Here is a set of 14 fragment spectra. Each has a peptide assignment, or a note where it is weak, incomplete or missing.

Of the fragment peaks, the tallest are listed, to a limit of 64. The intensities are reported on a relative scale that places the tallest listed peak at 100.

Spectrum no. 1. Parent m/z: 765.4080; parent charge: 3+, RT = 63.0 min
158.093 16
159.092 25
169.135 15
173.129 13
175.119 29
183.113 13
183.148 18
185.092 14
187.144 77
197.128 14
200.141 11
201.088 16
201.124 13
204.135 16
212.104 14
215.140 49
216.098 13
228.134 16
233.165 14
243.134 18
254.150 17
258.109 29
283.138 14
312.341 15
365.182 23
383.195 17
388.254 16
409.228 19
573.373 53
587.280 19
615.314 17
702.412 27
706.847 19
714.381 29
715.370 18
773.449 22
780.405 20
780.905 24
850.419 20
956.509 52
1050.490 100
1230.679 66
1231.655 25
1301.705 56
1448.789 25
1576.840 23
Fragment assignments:
y2 +GK	204.135
y4 +AL	388.254
y5 +K(cam)	573.373
y6 +E	702.412
y7 +A	773.449
y11	1230.679
y12 +A	1301.705
y13 +F	1448.789
y14 +Q	1576.840
b2 +IT	215.140
y14-NH3++	780.405
b2-H2O	197.128
b3-H2O	254.150
b4-H2O	383.195
a2	187.144
internal VQ-CO	200.141
internal EA	201.088
internal SQ	216.098
internal VQ	228.134
internal EL	243.134
internal QE	258.109
y14-NH3++ iso1	780.905
Assignment: ITGEAFVQFASQELAEK(cam)ALGK (confidence 70%)
Precursor neutral mass: 2293.202 Da

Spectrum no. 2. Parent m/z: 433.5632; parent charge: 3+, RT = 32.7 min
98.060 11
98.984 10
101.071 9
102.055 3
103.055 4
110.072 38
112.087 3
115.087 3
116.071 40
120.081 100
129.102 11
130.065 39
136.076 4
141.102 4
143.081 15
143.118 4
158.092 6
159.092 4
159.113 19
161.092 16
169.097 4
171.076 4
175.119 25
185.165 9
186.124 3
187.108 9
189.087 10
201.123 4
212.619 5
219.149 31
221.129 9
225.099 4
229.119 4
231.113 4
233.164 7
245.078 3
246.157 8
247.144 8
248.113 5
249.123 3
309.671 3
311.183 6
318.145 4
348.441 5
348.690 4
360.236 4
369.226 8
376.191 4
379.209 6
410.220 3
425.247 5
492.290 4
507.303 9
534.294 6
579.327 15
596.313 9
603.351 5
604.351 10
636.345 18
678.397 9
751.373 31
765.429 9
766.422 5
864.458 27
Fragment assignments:
y1 +R	175.119
y2 +K(cam)	360.236
y3 +F	507.303
y4 +E	636.345
y5 +D	751.373
y5++	376.191
y6 +L	864.458
b2 +ST	189.087
y1-NH3	158.092
y4-H2O++	309.671
b2-H2O	171.076
b3-H2O	318.145
a2	161.092
E immonium	102.055
R-NH3 immonium	112.087
F immonium	120.081
Assignment: STFVLDEFK(cam)R (confidence 90%)
Molecular formula: C59H91N15O18; Matched intensity: 37%; Organism: Homo sapiens; Precursor neutral mass: 1297.668 Da; Stretches of unproven order: S1-T2, F3-V4

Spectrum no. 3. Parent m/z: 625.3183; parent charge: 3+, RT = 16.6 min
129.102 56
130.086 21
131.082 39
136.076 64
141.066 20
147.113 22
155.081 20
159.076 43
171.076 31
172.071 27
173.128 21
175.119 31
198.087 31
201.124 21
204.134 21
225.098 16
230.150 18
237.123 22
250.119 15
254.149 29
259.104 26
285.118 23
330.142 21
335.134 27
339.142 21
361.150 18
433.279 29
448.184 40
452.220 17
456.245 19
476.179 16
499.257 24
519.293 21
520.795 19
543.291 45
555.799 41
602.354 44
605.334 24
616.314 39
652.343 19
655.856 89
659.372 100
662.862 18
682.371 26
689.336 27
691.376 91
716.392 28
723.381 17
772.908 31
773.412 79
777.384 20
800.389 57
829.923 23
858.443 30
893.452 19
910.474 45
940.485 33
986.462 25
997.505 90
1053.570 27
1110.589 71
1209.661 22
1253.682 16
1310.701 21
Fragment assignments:
y1 +K	147.113
y3 +TK(cam)	433.279
y5 +PE	659.372
y6 +N	773.412
y7 +H	910.474
y8 +S	997.505
y8++	499.257
y9 +I	1110.589
y9++	555.799
y10 +V	1209.661
y10++	605.334
y11 +T	1310.701
y11++	655.856
y12++ +A	691.376
y13++ +Y	772.908
y14++ +N	829.923
y15++ +G	858.443
b2 +AS	159.076
b4 +GN	330.142
y1-H2O	129.102
y1-NH3	130.086
y7-NH3	893.452
y12-H2O++	682.371
b2-H2O	141.066
b3-H2O	198.087
b5-NH3	476.179
a2	131.082
internal GN	172.071
internal TV-CO	173.128
internal TV	201.124
internal SH	225.098
internal SGN	259.104
internal GNY	335.134
internal SHN	339.142
Y immonium	136.076
Assignment: ASGNYATVISHNPETK(cam)K (confidence 65%)
Precursor neutral mass: 1872.933 Da

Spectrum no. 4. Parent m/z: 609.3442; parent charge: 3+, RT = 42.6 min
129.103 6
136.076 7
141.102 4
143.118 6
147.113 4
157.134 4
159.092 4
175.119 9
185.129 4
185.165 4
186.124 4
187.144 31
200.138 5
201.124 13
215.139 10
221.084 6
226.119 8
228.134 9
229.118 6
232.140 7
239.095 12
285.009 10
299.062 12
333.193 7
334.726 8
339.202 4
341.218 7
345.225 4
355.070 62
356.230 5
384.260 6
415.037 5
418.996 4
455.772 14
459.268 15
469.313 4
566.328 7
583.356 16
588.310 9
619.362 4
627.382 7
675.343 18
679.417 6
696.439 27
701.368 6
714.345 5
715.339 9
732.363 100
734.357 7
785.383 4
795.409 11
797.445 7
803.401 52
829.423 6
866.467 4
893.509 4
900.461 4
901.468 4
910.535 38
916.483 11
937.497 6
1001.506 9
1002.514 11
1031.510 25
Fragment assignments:
y1 +R	175.119
y2 +G	232.140
y3 +I	345.225
y4 +N	459.268
y5 +E	588.310
y6 +S	675.343
y7 +G	732.363
y8 +A	803.401
y9 +L	916.483
y10 +D	1031.510
b2 +(cam)-IG	228.134
b3 +K	356.230
b4 +L	469.313
b5 +N	583.356
b6 +L	696.439
b8 +VD	910.535
b8++	455.772
y7-NH3	715.339
y8-H2O	785.383
b3-NH3	339.202
b5-NH3	566.328
b6-NH3	679.417
b8-NH3	893.509
a1	143.118
a2	200.138
internal LA-CO	157.134
internal LA	185.129
internal GK	186.124
internal DL-CO	201.124
internal DL	229.118
internal LNL	341.218
Assignment: (cam)-IGKLNLVDLAGSENIGR (confidence 70%)
Precursor neutral mass: 1825.011 Da

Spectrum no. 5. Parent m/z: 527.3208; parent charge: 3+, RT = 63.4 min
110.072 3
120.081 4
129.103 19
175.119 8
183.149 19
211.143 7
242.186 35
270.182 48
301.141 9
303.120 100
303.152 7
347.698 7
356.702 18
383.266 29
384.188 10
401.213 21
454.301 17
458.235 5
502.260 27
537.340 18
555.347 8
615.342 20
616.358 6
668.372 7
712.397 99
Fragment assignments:
y1 +R	175.119
y3 +PE	401.213
y4 +T	502.260
y5 +I	615.342
y6 +P	712.397
y6++	356.702
b2 +(cam)-VL	270.182
b3 +L	383.266
b4 +A	454.301
b5 +T	555.347
y3-NH3	384.188
y6-H2O++	347.698
b5-H2O	537.340
a1	129.103
a2	242.186
internal IP-CO	183.149
internal IP	211.143
Assignment: (cam)-VLLATLSIPITPER (confidence 75%)
Precursor neutral mass: 1578.941 Da

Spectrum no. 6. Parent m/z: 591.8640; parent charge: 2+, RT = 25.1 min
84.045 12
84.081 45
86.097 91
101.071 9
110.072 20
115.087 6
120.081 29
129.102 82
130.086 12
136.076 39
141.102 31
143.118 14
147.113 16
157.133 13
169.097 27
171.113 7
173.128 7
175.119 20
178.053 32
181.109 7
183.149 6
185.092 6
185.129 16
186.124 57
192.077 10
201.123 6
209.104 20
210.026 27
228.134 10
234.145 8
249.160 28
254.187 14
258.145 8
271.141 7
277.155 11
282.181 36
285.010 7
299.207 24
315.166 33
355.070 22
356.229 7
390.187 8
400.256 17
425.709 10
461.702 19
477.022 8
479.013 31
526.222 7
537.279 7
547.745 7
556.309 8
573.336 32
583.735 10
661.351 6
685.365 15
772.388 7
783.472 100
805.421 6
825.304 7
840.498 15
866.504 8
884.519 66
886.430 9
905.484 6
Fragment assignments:
y1 +R	175.119
y5	573.336
y7 +PI	783.472
y8 +T	884.519
b2 +IK(cam)	299.207
b3 +T	400.256
y5-NH3	556.309
y8-H2O	866.504
b2-NH3	282.181
L/I immonium	86.097
Assignment: IK(cam)TPIPTSLR (confidence 50%); alternatively (cam)-IKTPIPTSLR (confidence 30%)
Localization is not certain.
Organism: Homo sapiens; Precursor neutral mass: 1181.713 Da

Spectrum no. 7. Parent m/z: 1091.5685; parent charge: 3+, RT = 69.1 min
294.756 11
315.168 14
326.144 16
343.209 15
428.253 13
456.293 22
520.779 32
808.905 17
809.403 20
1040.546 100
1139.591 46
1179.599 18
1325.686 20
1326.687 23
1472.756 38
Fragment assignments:
y3 +PAR	343.209
y4 +I	456.293
y9	1040.546
y9++	520.779
y10 +V	1139.591
y11 +W	1325.686
y12 +F	1472.756
b3 +(cam)-ISG	315.168
b4 +I	428.253
b15++	808.905
internal PGGN	326.144
b15++ iso1	809.403
y11 iso1	1326.687
Assignment: (cam)-ISGIKDFSWSPGGNIIAFWVPEDKDIPAR (confidence 40%)
Precursor neutral mass: 3271.684 Da

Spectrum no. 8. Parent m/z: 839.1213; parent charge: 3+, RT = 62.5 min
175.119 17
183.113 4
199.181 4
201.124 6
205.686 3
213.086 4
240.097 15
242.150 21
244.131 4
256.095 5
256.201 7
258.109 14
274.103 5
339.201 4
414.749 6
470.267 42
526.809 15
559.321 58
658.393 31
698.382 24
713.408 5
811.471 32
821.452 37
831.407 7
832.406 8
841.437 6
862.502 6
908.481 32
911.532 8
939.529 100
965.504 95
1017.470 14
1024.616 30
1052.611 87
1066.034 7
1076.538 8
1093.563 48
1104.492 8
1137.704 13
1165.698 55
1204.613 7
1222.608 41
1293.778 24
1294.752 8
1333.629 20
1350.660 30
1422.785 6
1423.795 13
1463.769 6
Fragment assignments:
y1 +R	175.119
y5	559.321
y6 +V	658.393
y7 +Y	821.452
y8 +S	908.481
y9 +G	965.504
y10 +Q	1093.563
y11 +E	1222.608
y12 +Q	1350.660
y13 +L	1463.769
b5	698.382
b6 +L	811.471
b7 +Q	939.529
b7++	470.267
b8 +L	1052.611
b8++	526.809
b9 +L	1165.698
b11 +QE	1422.785
y10-NH3	1076.538
y11-H2O	1204.613
y12-NH3	1333.629
a2	256.201
a7	911.532
a8	1024.616
a9	1137.704
internal QE-H2O	240.097
internal LQ	242.150
internal QE	258.109
Assignment: (cam)-LLREELQLLQEQGSYVGEVVR (confidence 40%); alternatively LLRE(cam)ELQLLQEQGSYVGEVVR (confidence 15%); alternatively LLREE(cam)LQLLQEQGSYVGEVVR (confidence 15%)
Localization is not certain.
Precursor neutral mass: 2514.342 Da

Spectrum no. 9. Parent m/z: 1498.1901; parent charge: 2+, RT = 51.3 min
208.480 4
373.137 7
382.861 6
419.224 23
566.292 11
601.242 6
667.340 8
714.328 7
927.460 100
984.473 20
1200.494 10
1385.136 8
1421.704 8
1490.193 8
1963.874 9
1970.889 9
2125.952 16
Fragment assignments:
y5	419.224
y9	927.460
Assignment: GSC(cam)FHRIIPGFMC(cam)QGGDFTRHNGTGGK at M+1 (confidence 30%); alternatively GSC(cam)FHRIIPGFMC(cam)QGGDFTRHN(deam)GTGGK (confidence 25%)
The 1 Da shift has two readings: isotope or deamidation.
Precursor neutral mass: 2994.366 Da (M+1 peak)

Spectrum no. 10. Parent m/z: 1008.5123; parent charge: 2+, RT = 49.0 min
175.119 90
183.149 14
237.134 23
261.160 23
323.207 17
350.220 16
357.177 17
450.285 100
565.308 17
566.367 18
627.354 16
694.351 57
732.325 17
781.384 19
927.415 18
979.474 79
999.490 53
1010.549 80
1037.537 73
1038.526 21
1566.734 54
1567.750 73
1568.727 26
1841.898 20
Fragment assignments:
y1 +R	175.119
y3 +FK	450.285
y4 +D	565.308
y5 +E	694.351
y8 +ITE	1037.537
b2 +LF	261.160
b9	979.474
b14	1566.734
b16 +FK	1841.898
b6-NH3	627.354
precursor-H2O++	999.490
b14 iso1	1567.750
Assignment: LFVGNLPTDITEEDFKR with a sodium ion in place of a proton (+21.982 Da); the site is not settled (confidence 40%)
Precursor neutral mass: 2015.010 Da

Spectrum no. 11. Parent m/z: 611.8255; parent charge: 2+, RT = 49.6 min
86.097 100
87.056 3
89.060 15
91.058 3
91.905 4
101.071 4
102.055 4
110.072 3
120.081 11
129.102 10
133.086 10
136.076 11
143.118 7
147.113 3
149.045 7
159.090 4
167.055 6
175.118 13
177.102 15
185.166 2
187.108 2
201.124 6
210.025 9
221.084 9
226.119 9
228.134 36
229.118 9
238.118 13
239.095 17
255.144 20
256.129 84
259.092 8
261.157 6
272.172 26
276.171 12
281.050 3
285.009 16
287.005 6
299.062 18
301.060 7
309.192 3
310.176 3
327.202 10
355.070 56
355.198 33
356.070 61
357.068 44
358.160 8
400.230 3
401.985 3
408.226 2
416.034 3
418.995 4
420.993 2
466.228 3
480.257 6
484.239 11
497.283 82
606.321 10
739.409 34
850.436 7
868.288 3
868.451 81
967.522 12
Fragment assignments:
y1 +R	175.118
y2 +P	272.172
y3 +Q	400.230
y4 +P	497.283
y6 +EL	739.409
y7 +E	868.451
y8 +V	967.522
b2 +(fo)-NL	256.129
b3 +V	355.198
b4 +E	484.239
y2-NH3	255.144
y4-NH3	480.257
y7-H2O	850.436
b2-H2O	238.118
b4-H2O	466.228
a2	228.134
a3	327.202
internal VE-CO	201.124
internal PQ	226.119
internal VE	229.118
internal EE	259.092
internal VEE	358.160
L/I immonium	86.097
N immonium	87.056
Q immonium	101.071
E immonium	102.055
Assignment: (fo)-NLVEELPQPR (confidence 85%)
Molecular formula: C53H87N15O18; Matched intensity: 60%; Organism: Homo sapiens; Precursor neutral mass: 1221.636 Da; Stretches of unproven order: N1-L2, E5-L6

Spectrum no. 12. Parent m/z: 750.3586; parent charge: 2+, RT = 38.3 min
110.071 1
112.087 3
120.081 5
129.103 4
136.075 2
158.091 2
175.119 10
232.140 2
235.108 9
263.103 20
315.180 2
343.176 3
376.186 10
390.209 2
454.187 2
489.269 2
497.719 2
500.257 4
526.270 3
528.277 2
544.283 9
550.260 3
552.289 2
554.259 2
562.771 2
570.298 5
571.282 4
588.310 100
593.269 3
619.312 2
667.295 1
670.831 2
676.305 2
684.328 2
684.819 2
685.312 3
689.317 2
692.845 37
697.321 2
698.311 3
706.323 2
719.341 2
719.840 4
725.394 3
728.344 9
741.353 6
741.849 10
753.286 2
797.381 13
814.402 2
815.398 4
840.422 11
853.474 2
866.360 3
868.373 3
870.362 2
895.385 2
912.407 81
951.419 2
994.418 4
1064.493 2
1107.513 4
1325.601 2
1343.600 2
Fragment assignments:
y1 +R	175.119
y2 +G	232.140
y4 +GT	390.209
y6 +PT	588.310
y11++	562.771
y12++ +I	619.312
y13++ +F	692.845
b2 +DF	263.103
b3 +I	376.186
b4 +I	489.269
b8	912.407
b13	1325.601
y1-NH3	158.091
y3-H2O	315.180
y6-H2O	570.298
y6-NH3	571.282
y9-NH3	866.360
y10-NH3	994.418
y10-NH3++	497.719
y11-NH3	1107.513
y11-NH3++	554.259
y13-NH3++	684.328
b8-NH3	895.385
a2	235.108
precursor-H2O++	741.353
precursor-NH3++	741.849
R-NH3 immonium	112.087
F immonium	120.081
Assignment: DFIIQTGDPTGTGR + a sodium ion in place of a proton (+21.982 Da) (site open) (confidence 90%)
Organism: Homo sapiens; Precursor neutral mass: 1498.703 Da

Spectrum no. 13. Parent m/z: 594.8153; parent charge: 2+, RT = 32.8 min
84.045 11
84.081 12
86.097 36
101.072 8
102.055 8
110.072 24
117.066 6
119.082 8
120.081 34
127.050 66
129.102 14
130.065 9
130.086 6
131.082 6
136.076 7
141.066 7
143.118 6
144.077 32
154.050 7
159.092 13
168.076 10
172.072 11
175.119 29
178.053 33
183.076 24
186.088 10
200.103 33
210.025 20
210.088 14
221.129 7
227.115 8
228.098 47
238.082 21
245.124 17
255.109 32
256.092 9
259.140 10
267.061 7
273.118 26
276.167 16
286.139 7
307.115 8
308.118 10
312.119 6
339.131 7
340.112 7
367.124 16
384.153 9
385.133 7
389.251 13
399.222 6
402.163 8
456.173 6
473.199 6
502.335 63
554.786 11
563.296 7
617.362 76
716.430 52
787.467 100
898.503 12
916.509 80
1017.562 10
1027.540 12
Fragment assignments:
y1 +R	175.119
y2 +T	276.167
y3 +I	389.251
y4 +L	502.335
y5 +D	617.362
y6 +V	716.430
y7 +A	787.467
y8 +E	916.509
y9 +T	1017.562
b1 +(cam)-N	172.072
b2 +T	273.118
b3 +E	402.163
b4 +A	473.199
y2-NH3	259.140
y8-H2O	898.503
b2-H2O	255.109
b2-NH3	256.092
b3-H2O	384.153
b3-NH3	385.133
b4-NH3	456.173
a1	144.077
a2	245.124
internal AVD	286.139
internal AVDL	399.222
E-H2O immonium	84.045
L/I immonium	86.097
E immonium	102.055
Assignment: (cam)-NTEAVDLITR (confidence 85%)
Molecular formula: C49H85N15O19; Matched intensity: 56%; Organism: Homo sapiens; Precursor neutral mass: 1187.616 Da; Stretches of unproven order: none

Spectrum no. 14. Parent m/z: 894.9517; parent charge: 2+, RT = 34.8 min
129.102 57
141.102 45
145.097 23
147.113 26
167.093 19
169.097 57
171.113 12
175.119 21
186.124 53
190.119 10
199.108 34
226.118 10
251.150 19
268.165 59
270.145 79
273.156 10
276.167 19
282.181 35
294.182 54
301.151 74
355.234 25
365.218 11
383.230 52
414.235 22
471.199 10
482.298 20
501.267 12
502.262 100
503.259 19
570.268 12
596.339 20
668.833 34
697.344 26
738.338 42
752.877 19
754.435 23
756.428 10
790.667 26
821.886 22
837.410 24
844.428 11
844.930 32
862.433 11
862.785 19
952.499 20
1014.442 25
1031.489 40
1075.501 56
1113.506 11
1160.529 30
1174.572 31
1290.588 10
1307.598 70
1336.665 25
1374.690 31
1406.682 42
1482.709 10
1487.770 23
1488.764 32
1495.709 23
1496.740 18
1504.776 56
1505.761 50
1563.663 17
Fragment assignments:
y1 +K	147.113
y2 +F	294.182
y6	738.338
y7 +V	837.410
y8 +H(cam)	1031.489
y9 +E	1160.529
y10 +F	1307.598
y11 +V	1406.682
y14++ +PAL	844.428
b2 +TP	199.108
b3 +A	270.145
b4 +L	383.230
b5 +V	482.298
b8 +FEH(cam)	952.499
b13	1495.709
b14++ +F	821.886
y1-H2O	129.102
y10-NH3	1290.588
b4-H2O	365.218
a2	171.113
a4	355.234
internal PAL	282.181
internal FEH(cam)	471.199
internal VFEH(cam)	570.268
Assignment: TPALVFEH(cam)VNNTDFK (confidence 75%)
Precursor neutral mass: 1787.889 Da

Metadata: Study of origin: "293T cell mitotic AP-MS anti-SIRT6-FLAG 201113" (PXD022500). The sample was obtained from Homo sapiens. Experimental condition: strain: HEK293T; material: cells; treatment: paclitaxel (mitotic arrest); time: mitosis; medium: DMEM with 10% fetal bovine serum; extract: anti-FLAG immunoprecipitation, in-gel digest. enzyme=trypsin. Recorded with HCD fragmentation (instrument: Q Exactive HF).